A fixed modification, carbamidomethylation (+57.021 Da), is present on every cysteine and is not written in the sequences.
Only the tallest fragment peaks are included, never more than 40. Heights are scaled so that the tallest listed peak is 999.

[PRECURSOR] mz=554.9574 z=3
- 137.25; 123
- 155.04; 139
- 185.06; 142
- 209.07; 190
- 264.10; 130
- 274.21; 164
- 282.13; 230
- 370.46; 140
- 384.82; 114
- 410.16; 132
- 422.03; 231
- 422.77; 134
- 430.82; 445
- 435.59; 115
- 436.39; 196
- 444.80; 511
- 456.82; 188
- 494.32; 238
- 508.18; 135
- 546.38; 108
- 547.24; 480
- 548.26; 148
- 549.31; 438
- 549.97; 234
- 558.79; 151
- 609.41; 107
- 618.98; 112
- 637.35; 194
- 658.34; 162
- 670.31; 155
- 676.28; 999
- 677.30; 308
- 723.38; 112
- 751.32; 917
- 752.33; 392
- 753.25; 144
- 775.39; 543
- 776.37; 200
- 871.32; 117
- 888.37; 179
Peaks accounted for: 185.06 y(1) +R[Label:13C(6)15N(4)], 282.13 y(2) +P, 410.16 y(3) +Q, 547.24 y(4) +H, 274.21 y(4)++, 676.28 y(5) +E, 775.39 y(6) +V, 456.82 y(7)++ +H, 508.18 b(4), 637.35 b(5) +E, 751.32 b(6) +N, 888.37 b(7) +H, 444.80 b(7)++, 494.32 b(8)++ +V, 558.79 b(9)++ +E, 264.10 y(2)-H2O, 658.34 y(5)-H2O, 549.97 b(9)-H2O++, 548.26 y(4) isotope, 677.30 y(5) isotope, 752.33 b(6) isotope, 776.37 y(6) isotope
Likeliest peptide: R[Label:13C(6)15N(4)]VLEENHVEHQPR[Label:13C(6)15N(4)] (99%)
PTMs: a heavy SILAC label on R1 and a heavy SILAC label on R13; Formula: C57[13C]12H111N17[15N]8O22; Calculated mass: 1661.8501 Da; Precursor error: +0.2 ppm; Explained intensity: 68%; Bond coverage: 9 of 12

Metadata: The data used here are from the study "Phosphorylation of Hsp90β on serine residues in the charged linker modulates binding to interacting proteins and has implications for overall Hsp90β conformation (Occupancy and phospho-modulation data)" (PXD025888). This one is from Homo sapiens. Measurements were performed with Orbitrap Fusion as the instrument. Fragment masses are of low resolution, good to about 0.5 m/z.